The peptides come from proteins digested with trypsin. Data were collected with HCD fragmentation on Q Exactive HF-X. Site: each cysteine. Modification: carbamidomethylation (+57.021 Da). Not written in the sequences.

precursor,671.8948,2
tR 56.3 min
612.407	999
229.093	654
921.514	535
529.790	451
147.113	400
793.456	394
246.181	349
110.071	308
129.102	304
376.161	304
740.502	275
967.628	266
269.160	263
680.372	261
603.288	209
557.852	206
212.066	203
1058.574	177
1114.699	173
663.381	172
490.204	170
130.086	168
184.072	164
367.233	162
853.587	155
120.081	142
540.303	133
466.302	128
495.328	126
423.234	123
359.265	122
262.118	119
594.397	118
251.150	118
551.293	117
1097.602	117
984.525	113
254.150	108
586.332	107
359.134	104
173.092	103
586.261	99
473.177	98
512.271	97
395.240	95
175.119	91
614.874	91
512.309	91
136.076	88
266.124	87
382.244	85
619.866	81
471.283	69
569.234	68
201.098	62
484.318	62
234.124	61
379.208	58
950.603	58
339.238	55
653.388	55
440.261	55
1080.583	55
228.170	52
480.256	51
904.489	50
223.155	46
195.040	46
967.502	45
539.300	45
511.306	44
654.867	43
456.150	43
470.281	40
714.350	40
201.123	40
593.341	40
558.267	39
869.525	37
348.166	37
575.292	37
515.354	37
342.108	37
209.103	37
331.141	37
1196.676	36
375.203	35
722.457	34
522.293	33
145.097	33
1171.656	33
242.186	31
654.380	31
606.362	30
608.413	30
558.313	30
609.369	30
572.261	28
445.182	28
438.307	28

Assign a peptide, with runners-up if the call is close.
* NNFNLKPGVIVK | very high, 99%

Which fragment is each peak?
147.113 → y1 +K
246.181 → y2 +V
359.265 → y3 +I
515.354 → y5 +GV
612.407 → y6 +P
740.502 → y7 +K
853.587 → y8 +L
967.628 → y9 +N
484.318 → y9++
1114.699 → y10 +F
557.852 → y10++
614.874 → y11++ +N
229.093 → b2 +NN
376.161 → b3 +F
490.204 → b4 +N
603.288 → b5 +L
984.525 → b9
1097.602 → b10 +I
1196.676 → b11 +V
129.102 → y1-H2O
130.086 → y1-NH3
228.170 → y2-H2O
950.603 → y9-NH3
606.362 → y11-NH3++
212.066 → b2-NH3
359.134 → b3-NH3
473.177 → b4-NH3
586.261 → b5-NH3
714.350 → b6-NH3
967.502 → b9-NH3
1080.583 → b10-NH3
540.303 → b10-H2O++
201.098 → a2
348.166 → a3
575.292 → a5
663.381 → precursor-NH3++
234.124 → int. NF-CO
242.186 → int. LK
254.150 → int. PGV
262.118 → int. NF
339.238 → int. LKP
367.233 → int. PGVI
375.203 → int. FNL
382.244 → int. KPGV
466.302 → int. PGVIV
120.081 → imm(F)